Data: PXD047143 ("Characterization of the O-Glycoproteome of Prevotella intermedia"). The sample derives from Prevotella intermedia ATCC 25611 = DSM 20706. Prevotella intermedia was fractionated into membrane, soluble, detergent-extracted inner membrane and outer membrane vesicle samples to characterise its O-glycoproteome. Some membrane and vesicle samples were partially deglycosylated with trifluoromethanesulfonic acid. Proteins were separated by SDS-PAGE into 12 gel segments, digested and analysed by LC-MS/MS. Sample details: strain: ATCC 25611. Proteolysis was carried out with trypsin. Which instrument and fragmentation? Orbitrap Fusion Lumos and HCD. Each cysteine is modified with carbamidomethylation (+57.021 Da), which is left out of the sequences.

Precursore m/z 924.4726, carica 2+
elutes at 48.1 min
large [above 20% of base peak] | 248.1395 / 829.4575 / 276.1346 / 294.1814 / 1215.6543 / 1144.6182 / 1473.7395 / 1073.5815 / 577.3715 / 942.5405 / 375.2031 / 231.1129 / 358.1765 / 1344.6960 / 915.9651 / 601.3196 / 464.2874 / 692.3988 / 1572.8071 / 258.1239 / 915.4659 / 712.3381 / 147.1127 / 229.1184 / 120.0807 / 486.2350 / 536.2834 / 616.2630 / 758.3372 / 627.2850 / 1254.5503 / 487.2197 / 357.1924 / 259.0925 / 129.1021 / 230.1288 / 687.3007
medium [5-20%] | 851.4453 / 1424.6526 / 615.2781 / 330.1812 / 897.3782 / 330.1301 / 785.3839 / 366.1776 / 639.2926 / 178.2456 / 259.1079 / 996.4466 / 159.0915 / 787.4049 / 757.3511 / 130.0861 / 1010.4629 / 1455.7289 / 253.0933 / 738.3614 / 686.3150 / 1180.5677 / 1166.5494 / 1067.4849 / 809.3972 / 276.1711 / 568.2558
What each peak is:
147.11  y1 +K
294.18  y2 +F
464.29  y4 +GI
577.37  y5 +I
692.40  y6 +D
829.46  y7 +H
942.54  y8 +L
1073.58  y9 +M
1144.62  y10 +A
1215.65  y11 +A
1344.70  y12 +E
1473.74  y13 +E
1572.81  y14 +V
276.13  b2 +QF
375.20  b3 +V
129.10  y1-H2O
130.09  y1-NH3
276.17  y2-H2O
1455.73  y13-H2O
851.45  y15-H2O^2
258.12  b2-H2O
259.11  b2-NH3
357.19  b3-H2O
358.18  b3-NH3
486.24  b4-H2O
487.22  b4-NH3
615.28  b5-H2O
616.26  b5-NH3
686.32  b6-H2O
687.30  b6-NH3
757.35  b7-H2O
758.34  b7-NH3
1254.55  b11-NH3
627.29  b11-H2O^2
1424.65  b13-NH3
712.34  b13-H2O^2
248.14  a2
915.47  precursor-H2O^2
915.97  precursor-NH3^2
229.12  VE internal
253.09  HD internal
259.09  EE internal
330.13  EEA internal
366.18  LHD internal
120.08  imm. F
Possible identities:
1. QFVEEAAMLHDIGIFK, almost certain, 99%
Calculated monoisotopic mass: 1846.9288 Da; Precursor mass error: +1.0 ppm; Bond coverage: 13 of 15; Neutral mass: 1846.931 Da